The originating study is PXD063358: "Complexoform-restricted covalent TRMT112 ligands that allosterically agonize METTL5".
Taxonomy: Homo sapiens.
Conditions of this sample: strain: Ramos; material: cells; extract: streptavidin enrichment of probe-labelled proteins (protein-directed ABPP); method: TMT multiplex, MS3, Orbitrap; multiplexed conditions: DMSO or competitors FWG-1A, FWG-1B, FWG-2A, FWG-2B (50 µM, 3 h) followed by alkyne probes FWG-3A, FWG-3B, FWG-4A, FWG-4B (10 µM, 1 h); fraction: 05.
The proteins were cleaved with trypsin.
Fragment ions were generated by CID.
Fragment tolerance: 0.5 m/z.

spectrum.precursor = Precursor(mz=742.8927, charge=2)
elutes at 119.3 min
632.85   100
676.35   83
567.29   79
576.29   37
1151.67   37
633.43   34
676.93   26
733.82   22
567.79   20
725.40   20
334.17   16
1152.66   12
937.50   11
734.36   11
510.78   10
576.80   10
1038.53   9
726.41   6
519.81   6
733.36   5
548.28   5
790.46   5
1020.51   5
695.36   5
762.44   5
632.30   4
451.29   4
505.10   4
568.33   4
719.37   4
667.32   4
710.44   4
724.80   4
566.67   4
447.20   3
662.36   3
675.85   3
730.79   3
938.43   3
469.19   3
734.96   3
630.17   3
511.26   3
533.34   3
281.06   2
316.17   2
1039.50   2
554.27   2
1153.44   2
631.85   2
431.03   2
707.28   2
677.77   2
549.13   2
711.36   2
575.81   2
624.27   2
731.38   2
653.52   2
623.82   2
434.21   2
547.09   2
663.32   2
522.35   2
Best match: [+304.2071]-EVGEAFTILSD (confidence 0.99)
Modifications: a TMTpro tag on the N-terminus; Theoretical neutral mass: 1483.7731 Da; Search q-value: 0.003; Protein's organism: Homo sapiens; Observed mass: 1483.771 Da; Residues the ladder does not order: E1-V2, G3-E4, L9-D11
Annotated peaks: 1151.67 -> b8, 733.82 -> p-H2O++, 334.17 -> y3, 1152.66 -> b8 M+1, 937.50 -> b6, 1038.53 -> b7, 548.28 -> y5, 790.46 -> b5, 1020.51 -> b7-H2O, 695.36 -> y6, 762.44 -> a5, 719.37 -> b4, 447.20 -> y4, 938.43 -> b6 M+1, 533.34 -> b2, 316.17 -> y3-H2O, 1039.50 -> b7 M+1, 549.13 -> y5 M+1